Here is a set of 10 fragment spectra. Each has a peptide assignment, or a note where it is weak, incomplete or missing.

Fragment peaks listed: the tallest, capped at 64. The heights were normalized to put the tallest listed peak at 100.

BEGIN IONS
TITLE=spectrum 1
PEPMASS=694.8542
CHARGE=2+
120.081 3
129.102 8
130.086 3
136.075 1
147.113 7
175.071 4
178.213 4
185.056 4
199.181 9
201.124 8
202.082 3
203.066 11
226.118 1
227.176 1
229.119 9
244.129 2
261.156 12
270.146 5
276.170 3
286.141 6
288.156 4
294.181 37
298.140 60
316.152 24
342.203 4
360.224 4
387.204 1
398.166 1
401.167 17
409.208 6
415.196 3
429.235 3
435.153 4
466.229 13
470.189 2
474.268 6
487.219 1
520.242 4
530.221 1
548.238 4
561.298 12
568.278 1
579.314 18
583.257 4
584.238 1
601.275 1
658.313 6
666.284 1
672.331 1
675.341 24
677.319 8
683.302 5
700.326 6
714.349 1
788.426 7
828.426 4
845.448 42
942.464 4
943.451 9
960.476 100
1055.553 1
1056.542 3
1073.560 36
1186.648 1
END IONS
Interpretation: DSLIDGLNSNVNK, firm
Calculated monoisotopic mass: 1387.6943 Da
Cleavages seen: 11 of 12
Species: Trichoplusia ni
Residues whose order the peaks leave open: D1-S2
Peak annotations:
147.113 → y1
261.156 → y2
360.224 → y3
474.268 → y4
561.298 → y5
675.341 → y6
788.426 → y7
845.448 → y8
960.476 → y9
1073.560 → y10
1186.648 → y11
203.066 → b2
316.152 → b3
429.235 → b4
129.102 → y1-H2O
130.086 → y1-NH3
244.129 → y2-NH3
658.313 → y6-NH3
942.464 → y9-H2O
943.451 → y9-NH3
1055.553 → y10-H2O
1056.542 → y10-NH3
185.056 → b2-H2O
298.140 → b3-H2O
175.071 → a2
288.156 → a3
199.181 → internal LI-CO
201.124 → internal SL
202.082 → internal NS
227.176 → internal LI
229.119 → internal ID
286.141 → internal IDG
342.203 → internal LID
415.196 → internal NSNV

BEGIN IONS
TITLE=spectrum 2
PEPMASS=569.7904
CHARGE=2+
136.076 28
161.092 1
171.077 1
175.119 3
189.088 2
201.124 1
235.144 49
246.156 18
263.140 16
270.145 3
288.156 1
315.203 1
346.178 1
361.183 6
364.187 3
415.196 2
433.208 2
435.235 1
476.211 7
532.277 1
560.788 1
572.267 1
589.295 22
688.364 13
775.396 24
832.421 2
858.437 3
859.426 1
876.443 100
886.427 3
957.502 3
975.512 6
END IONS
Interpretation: YVTSVLDDAR, firm
Calculated monoisotopic mass: 1137.5666 Da
Cleavages seen: 9 of 9
Residues whose order the peaks leave open: none
Peak annotations:
175.119 → y1
246.156 → y2
361.183 → y3
476.211 → y4
589.295 → y5
688.364 → y6
775.396 → y7
876.443 → y8
975.512 → y9
263.140 → b2
364.187 → b3
572.267 → y5-NH3
858.437 → y8-H2O
957.502 → y9-H2O
346.178 → b3-H2O
433.208 → b4-H2O
532.277 → b5-H2O
235.144 → a2
560.788 → precursor-H2O 2+
161.092 → internal TS-CO
171.077 → internal TS-H2O
189.088 → internal TS
201.124 → internal VT
270.145 → internal VTS-H2O
288.156 → internal VTS
136.076 → immonium Y

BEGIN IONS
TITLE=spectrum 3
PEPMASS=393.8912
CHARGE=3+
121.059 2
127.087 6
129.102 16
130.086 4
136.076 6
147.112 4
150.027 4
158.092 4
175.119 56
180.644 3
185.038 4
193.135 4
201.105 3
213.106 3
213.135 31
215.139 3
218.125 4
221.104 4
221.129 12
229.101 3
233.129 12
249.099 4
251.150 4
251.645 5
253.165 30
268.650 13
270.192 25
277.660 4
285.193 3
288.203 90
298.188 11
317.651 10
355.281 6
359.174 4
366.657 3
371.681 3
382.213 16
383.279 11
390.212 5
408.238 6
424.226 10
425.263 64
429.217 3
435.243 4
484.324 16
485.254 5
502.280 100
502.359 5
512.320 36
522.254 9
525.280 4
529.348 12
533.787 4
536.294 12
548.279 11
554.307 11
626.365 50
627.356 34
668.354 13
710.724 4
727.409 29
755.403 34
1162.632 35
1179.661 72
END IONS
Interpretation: LRLENEHLR, firm
Calculated monoisotopic mass: 1178.6520 Da
Cleavages seen: 8 of 8
Species: Trichoplusia ni
Residues whose order the peaks leave open: none
Peak annotations:
175.119 → y1
288.203 → y2
425.263 → y3
213.135 → y3 2+
554.307 → y4
277.660 → y4 2+
668.354 → y5
533.787 → y8 2+
270.192 → b2
383.279 → b3
512.320 → b4
626.365 → b5
755.403 → b6
158.092 → y1-NH3
408.238 → y3-NH3
536.294 → y4-H2O
268.650 → y4-H2O 2+
525.280 → y8-NH3 2+
253.165 → b2-NH3
127.087 → b2-NH3 2+
355.281 → a3
484.324 → a4
727.409 → a6
1179.661 → precursor
251.150 → internal HL

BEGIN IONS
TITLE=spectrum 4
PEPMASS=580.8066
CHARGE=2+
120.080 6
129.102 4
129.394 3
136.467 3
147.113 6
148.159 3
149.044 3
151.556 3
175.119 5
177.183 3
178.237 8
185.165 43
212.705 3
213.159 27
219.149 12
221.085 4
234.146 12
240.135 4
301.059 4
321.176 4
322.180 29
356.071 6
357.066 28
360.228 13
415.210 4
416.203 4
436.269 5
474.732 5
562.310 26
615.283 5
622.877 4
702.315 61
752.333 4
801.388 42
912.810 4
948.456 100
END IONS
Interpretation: VIFVSSESHR, firm
Calculated monoisotopic mass: 1159.5986 Da
Cleavages seen: 5 of 9
Species: Trichoplusia ni
Residues whose order the peaks leave open: V1-I2, S6-H9
Peak annotations:
175.119 → y1
615.283 → y5
702.315 → y6
801.388 → y7
948.456 → y8
474.732 → y8 2+
213.159 → b2
360.228 → b3
185.165 → a2
120.080 → immonium F

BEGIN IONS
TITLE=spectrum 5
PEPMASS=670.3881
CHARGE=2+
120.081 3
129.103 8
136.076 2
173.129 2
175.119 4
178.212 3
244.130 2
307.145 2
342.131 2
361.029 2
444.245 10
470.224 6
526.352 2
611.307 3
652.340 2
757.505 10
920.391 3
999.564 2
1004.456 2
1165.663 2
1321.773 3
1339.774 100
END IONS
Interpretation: [-17.0265]-QVLSGDTIVIRR, tentative
Peak annotations:
175.119 → y1
757.505 → y6
1165.663 → b11
526.352 → y4-NH3
999.564 → y9-NH3
1339.774 → precursor

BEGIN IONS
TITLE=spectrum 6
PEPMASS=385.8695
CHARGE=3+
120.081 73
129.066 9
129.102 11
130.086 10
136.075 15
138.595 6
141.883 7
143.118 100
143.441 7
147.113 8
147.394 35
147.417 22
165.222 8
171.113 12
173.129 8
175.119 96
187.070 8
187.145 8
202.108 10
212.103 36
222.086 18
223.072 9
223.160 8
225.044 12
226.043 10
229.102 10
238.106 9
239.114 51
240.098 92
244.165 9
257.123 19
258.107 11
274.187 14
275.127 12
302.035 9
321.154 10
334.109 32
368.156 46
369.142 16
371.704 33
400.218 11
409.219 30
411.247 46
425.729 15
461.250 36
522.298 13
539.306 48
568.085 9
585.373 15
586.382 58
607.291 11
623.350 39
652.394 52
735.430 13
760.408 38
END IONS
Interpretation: AVADM[+15.9949]LQHVR, firm
Calculated monoisotopic mass: 1154.5866 Da
Cleavages seen: 7 of 9
Species: Trichoplusia ni
Residues whose order the peaks leave open: A1-V2, A3-D4
Peak annotations:
175.119 → y1
274.187 → y2
411.247 → y3
539.306 → y4
652.394 → y5
400.218 → y6 2+
171.113 → b2
735.430 → y6-CH4SO
143.118 → a2
334.109 → internal ADM[+15.9949]

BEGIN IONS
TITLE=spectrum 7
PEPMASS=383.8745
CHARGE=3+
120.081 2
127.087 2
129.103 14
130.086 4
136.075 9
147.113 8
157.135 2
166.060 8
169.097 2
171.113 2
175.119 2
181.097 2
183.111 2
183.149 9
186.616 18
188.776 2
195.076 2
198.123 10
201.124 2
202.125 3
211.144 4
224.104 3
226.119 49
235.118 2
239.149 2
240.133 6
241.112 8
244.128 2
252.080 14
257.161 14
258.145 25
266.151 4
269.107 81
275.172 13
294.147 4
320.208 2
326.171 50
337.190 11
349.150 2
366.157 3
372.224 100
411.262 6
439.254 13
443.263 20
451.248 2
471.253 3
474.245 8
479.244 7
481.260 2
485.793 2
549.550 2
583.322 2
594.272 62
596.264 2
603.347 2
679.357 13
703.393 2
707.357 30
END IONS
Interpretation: MHPIDLAPQK, firm
Calculated monoisotopic mass: 1148.6012 Da
Cleavages seen: 8 of 9
Residues whose order the peaks leave open: M1-H2
Peak annotations:
147.113 → y1
275.172 → y2
372.224 → y3
186.616 → y3 2+
443.263 → y4
269.107 → b2
366.157 → b3
479.244 → b4
594.272 → b5
707.357 → b6
129.103 → y1-H2O
130.086 → y1-NH3
257.161 → y2-H2O
258.145 → y2-NH3
241.112 → a2
451.248 → a4
679.357 → a6
169.097 → internal AP
183.149 → internal PI-CO
198.123 → internal PQ-CO
211.144 → internal PI
226.119 → internal PQ
235.118 → internal HP
326.171 → internal PID
439.254 → internal PIDL

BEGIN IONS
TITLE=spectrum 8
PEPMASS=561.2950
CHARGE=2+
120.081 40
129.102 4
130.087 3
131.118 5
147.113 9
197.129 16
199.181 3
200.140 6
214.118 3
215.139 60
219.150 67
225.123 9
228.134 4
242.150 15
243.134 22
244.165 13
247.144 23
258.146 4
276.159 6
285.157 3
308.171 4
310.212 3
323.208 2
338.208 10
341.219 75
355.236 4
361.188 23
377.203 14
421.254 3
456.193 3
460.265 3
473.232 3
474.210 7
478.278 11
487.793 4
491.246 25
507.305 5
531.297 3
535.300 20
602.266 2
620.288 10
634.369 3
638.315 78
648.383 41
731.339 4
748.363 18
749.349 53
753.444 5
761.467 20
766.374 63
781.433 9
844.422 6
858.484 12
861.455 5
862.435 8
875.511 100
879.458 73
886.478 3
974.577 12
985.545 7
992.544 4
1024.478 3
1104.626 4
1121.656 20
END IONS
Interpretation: ELLQFNTEK, firm
Calculated monoisotopic mass: 1120.5764 Da
Cleavages seen: 8 of 8
Species: Trichoplusia ni
Residues whose order the peaks leave open: none
Peak annotations:
147.113 → y1
276.159 → y2
377.203 → y3
491.246 → y4
638.315 → y5
766.374 → y6
879.458 → y7
992.544 → y8
243.134 → b2
129.102 → y1-H2O
130.087 → y1-NH3
258.146 → y2-H2O
473.232 → y4-H2O
748.363 → y6-H2O
749.349 → y6-NH3
861.455 → y7-H2O
862.435 → y7-NH3
225.123 → b2-H2O
338.208 → b3-H2O
215.139 → a2
242.150 → internal LQ
355.236 → internal LLQ
120.081 → immonium F

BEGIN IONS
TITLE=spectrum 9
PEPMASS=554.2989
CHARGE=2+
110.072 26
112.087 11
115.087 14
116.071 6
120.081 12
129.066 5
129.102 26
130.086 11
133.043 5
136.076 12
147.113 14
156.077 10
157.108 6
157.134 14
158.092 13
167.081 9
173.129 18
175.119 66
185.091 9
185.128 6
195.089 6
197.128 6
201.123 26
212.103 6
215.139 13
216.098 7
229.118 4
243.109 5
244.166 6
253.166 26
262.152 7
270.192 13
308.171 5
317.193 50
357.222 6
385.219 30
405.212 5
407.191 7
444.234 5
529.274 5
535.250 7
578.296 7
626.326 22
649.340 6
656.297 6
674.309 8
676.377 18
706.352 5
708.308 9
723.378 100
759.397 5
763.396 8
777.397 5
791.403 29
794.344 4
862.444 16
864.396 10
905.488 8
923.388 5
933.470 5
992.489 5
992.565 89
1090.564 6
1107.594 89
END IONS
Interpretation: DLRPPPDAAR, good; alternatively KEFETRAAR, speculative
More than one peptide fits the precursor and some of the fragments.
Calculated monoisotopic mass: 1106.5833 Da
Cleavages seen: 9 of 9
Residues whose order the peaks leave open: none
Peak annotations for the leading candidate:
175.119 → y1
317.193 → y3
529.274 → y5
626.326 → y6
723.378 → y7
992.565 → y9
229.118 → b2
385.219 → b3
676.377 → b6
791.403 → b7
862.444 → b8
933.470 → b9
157.108 → y1-H2O
158.092 → y1-NH3
706.352 → y7-NH3
201.123 → a2
357.222 → a3
905.488 → a9
1107.594 → precursor
270.192 → internal LR
407.191 → internal PPPD
112.087 → immonium R-NH3

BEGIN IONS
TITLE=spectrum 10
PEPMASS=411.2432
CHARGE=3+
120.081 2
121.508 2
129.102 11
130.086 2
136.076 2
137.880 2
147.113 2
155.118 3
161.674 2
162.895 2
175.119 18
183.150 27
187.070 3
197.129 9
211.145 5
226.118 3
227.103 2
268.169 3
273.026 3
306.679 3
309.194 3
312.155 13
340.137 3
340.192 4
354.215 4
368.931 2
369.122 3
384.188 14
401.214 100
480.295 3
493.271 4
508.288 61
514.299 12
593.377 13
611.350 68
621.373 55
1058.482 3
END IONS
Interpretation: KGPAPGLPLPER, firm
Calculated monoisotopic mass: 1230.7085 Da
Cleavages seen: 6 of 11
Residues whose order the peaks leave open: K1-A4, P5-G6, P10-E11
Peak annotations:
175.119 → y1
401.214 → y3
514.299 → y4
611.350 → y5
354.215 → b4
508.288 → b6
621.373 → b7
384.188 → y3-NH3
480.295 → a6
593.377 → a7
183.150 → internal LP-CO
211.145 → internal LP
226.118 → internal GPA
227.103 → internal PE
268.169 → internal PGL

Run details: Organisms in this study: Spodoptera frugiperda and Trichoplusia ni. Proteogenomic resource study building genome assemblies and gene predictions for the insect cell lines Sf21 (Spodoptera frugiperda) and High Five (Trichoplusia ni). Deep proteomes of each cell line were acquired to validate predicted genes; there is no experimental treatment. Proteins were digested with trypsin. Fragment peaks have been charge-reduced to 1+ wherever their charge could be determined.